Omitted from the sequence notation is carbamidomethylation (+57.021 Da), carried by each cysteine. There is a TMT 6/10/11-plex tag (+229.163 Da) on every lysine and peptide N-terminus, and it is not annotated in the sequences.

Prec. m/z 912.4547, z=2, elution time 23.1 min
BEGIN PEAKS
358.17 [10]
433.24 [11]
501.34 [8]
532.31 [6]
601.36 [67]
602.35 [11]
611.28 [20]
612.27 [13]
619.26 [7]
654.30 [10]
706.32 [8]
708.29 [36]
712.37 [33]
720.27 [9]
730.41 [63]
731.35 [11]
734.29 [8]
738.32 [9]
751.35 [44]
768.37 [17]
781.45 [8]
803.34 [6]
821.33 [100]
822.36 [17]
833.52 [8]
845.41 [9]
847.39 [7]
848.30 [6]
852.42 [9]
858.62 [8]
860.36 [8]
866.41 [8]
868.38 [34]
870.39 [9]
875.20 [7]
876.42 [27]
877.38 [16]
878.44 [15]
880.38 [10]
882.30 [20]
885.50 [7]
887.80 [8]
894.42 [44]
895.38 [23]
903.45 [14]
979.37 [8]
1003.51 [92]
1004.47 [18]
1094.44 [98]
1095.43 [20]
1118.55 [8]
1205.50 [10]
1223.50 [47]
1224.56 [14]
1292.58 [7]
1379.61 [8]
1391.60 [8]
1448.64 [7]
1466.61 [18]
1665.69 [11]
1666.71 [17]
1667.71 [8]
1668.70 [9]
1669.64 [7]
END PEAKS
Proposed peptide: QSSSSDGTDEPAGK - near certain, 99%
Modifications: only the fixed ones | Theoretical neutral mass: 1822.8950 Da | Precursor mass error: -0.1 ppm | Bond coverage: 10 of 13 | Source protein: Cotranscriptional regulator ARB2A (Arb2a, Q3TNH5) | Position in protein: 214-227 | Species: Mus musculus | Neutral mass: 1822.895 Da | Order taken from the database: G7-T8, P11-A12, G13-K14
Fragment assignments: 358.17 b1 | 433.24 y2 | 532.31 b3 | 601.36 y4 | 619.26 b4 | 706.32 b5 | 712.37 y5-H2O | 730.41 y5 | 731.35 y5 iso1 | 734.29 y13^2 | 803.34 b6-H2O | 821.33 b6 | 822.36 b6 iso1 | 845.41 y6 | 860.36 b7-H2O | 903.45 precursor-H2O^2 | 979.37 b8 | 1003.51 y8 | 1004.47 y8 iso1 | 1094.44 b9 | 1095.43 b9 iso1 | 1118.55 y9 | 1205.50 y10 or b10-H2O | 1223.50 b10 | 1224.56 b10 iso1 | 1379.61 y12 | 1391.60 b12 | 1466.61 y13

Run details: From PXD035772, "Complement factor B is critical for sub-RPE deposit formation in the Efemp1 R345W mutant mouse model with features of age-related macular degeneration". Sample species: Mus musculus. The sample was digested using trypsin. Fragmentation: CID; instrument: Orbitrap Fusion Lumos. The fragment scans are low resolution (about ±0.5 m/z).